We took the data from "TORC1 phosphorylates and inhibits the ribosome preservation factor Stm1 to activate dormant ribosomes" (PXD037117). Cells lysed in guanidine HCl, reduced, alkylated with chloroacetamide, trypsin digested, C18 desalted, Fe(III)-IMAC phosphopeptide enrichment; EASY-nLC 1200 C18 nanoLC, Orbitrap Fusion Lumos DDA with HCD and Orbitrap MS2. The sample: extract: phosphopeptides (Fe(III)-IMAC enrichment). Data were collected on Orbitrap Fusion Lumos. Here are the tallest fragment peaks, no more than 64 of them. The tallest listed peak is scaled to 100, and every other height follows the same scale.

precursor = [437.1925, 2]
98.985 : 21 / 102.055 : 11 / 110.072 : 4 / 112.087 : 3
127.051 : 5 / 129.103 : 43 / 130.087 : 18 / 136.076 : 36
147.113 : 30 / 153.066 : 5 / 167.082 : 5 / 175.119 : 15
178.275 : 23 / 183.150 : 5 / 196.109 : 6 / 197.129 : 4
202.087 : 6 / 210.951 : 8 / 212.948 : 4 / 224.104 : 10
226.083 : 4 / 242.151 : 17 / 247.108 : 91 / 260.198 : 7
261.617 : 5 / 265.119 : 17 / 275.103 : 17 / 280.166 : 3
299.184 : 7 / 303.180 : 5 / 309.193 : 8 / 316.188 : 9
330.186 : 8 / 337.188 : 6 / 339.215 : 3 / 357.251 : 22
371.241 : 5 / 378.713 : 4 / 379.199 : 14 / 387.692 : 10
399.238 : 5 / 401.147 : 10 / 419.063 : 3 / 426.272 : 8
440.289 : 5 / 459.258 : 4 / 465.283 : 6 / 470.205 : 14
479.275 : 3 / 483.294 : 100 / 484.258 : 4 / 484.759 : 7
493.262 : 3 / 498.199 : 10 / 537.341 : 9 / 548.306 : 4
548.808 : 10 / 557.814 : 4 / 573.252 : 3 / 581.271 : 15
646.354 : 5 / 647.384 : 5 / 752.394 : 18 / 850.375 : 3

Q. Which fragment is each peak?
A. 147.11 y1 +K, 260.20 y2 +L, 357.25 y3 +P, 581.27 y5 +GS[+79.9663], 129.10 y1-18, 130.09 y1-17, 426.27 y4-98, 483.29 y5-98, 242.15 y5-98(2+), 646.35 y6-98, 275.10 b2-18, 102.06 a1, 265.12 a2, 136.08 imm(Y)

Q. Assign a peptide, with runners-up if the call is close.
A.
1) EYGS[+79.9663]PLK	99%

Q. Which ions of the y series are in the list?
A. y1, y2, y3 and y5.

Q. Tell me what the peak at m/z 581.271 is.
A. m/z 581.271 represents y5, namely the last 5 residues (GSPLK), charge 1+.

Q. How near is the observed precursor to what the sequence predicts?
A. Theoretical m/z 437.1913; mass error +2.7 ppm.